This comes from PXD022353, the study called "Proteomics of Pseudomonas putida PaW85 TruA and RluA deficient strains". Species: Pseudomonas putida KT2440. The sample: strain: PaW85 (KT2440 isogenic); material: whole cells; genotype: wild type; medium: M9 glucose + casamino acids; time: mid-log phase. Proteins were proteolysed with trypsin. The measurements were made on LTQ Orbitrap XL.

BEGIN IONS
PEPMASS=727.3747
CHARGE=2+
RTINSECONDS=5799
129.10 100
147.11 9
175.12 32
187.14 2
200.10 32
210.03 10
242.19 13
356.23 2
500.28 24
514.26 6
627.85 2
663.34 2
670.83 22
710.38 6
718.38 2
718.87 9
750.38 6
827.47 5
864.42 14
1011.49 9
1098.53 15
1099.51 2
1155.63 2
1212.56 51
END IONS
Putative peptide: IKNSFNSYPLDR, 99%
Formula: C65H100N18O20
Monoisotopic mass: 1452.7361 Da
Precursor mass error: -0.9 ppm
Share of listed intensity explained: 54%
Bonds covered: 9 of 11
Taxon: Pseudomonas putida
Precursor neutral mass: 1452.735 Da
Order taken from the database: P9-D11
Fragment assignments: {"1212.56": "y(10)", "175.12": "y(1)", "500.28": "y(4)", "670.83": "y(11)++", "1098.53": "y(9)", "864.42": "y(7)", "242.19": "b(2)", "718.87": "parent-NH3++", "1011.49": "y(8)", "750.38": "y(6)", "356.23": "b(3)", "718.38": "parent-H2O++", "663.34": "y(5)"}